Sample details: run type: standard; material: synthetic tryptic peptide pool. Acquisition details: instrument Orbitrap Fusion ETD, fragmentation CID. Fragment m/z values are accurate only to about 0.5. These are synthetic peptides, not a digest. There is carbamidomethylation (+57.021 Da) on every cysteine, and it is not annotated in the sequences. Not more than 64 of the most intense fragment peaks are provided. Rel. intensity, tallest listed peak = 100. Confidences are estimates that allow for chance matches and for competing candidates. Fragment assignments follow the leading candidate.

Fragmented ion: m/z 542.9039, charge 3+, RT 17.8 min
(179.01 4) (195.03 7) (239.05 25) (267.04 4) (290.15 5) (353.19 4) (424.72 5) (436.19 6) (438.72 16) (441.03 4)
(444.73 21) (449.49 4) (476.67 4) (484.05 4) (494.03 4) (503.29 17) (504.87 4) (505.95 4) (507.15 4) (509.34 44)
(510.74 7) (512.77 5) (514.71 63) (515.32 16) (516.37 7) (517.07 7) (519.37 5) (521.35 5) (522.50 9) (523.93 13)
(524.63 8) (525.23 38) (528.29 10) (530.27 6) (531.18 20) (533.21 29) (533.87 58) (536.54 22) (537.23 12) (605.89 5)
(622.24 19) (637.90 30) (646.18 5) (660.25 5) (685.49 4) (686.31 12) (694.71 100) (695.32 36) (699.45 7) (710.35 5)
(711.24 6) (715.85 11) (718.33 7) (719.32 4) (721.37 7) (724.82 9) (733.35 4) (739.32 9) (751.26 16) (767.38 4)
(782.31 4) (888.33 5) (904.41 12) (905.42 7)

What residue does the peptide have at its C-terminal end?
Cysteine (C)

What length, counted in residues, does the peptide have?
Residue count: 13.

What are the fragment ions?
179.01 y1 +C | 436.19 y3 +KE | 622.24 y4 +W | 751.26 y5 +E | 888.33 y6 +H | 444.73 y6^2+ | 637.90 y10^2+ | 694.71 y11^2+ +N | 509.34 y12^3+ +H | 239.05 b2 +TH | 353.19 b3 +N | 739.32 b7 | 438.72 b8^2+ +H | 503.29 b9^2+ +E | 660.25 b11^2+ +WK | 724.82 b12^2+ +E | 290.15 y2-H2O | 733.35 y5-H2O | 715.85 b12-H2O^2+ | 537.23 prec-H2O^3+

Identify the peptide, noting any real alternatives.
THNGESLHEWKEC
Confidence in the match: 99%
Close rivals: none found

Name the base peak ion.
m/z 694.71 represents y11^2+, namely the last 11 residues (NGESLHEWKEC), charge 2+.

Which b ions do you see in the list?
b2, b3, b7, b8, b9, b11 and b12.

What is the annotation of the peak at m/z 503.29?
The ion observed at m/z 503.29 is b9^2+. It represents the first 9 residues (THNGESLHE), charge 2+.